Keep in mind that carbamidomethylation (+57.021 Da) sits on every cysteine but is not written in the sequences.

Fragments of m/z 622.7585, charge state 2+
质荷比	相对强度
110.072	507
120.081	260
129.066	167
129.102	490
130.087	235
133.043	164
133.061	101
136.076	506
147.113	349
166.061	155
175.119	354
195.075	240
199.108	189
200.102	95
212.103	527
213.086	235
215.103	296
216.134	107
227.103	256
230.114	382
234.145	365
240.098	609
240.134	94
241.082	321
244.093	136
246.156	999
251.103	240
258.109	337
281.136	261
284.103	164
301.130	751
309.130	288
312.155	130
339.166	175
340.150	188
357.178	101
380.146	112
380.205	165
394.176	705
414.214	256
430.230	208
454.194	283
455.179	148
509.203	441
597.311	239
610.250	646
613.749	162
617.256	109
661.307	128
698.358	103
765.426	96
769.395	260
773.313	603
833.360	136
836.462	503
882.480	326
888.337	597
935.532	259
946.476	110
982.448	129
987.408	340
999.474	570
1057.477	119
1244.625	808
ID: QEVDYTDCSK
Est. probability: 99%
Modifications: only the fixed ones | Elemental formula: C50H77N13O22S | Intensity explained: 44% | Bond coverage: 8 of 9 | Residues the ladder does not order: Q1-E2
Explained peaks: 147.113 y1, 234.145 y2, 394.176 y3, 509.203 y4, 610.250 y5, 773.313 y6, 888.337 y7, 987.408 y8, 258.109 b2, 357.178 b3, 129.102 y1-H2O, 130.087 y1-NH3, 216.134 y2-H2O, 240.098 b2-H2O, 241.082 b2-NH3, 339.166 b3-H2O, 340.150 b3-NH3, 454.194 b4-H2O, 455.179 b4-NH3, 617.256 b5-H2O, 230.114 a2, 613.749 precursor-H2O^2, 380.146 int DYT, 133.043 imm(C(cam)), 136.076 imm(Y)

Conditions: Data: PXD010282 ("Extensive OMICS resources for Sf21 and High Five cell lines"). The study's record names Spodoptera frugiperda and Trichoplusia ni. Sample conditions: strain: Sf21; material: cells; extract: tryptic peptides, high pH reversed-phase prefractionated; method: MaxQuant Andromeda peak list, HCD FTMS. Protein digestion was performed with trypsin. The software merged each recognised isotope cluster into one peak at charge 1.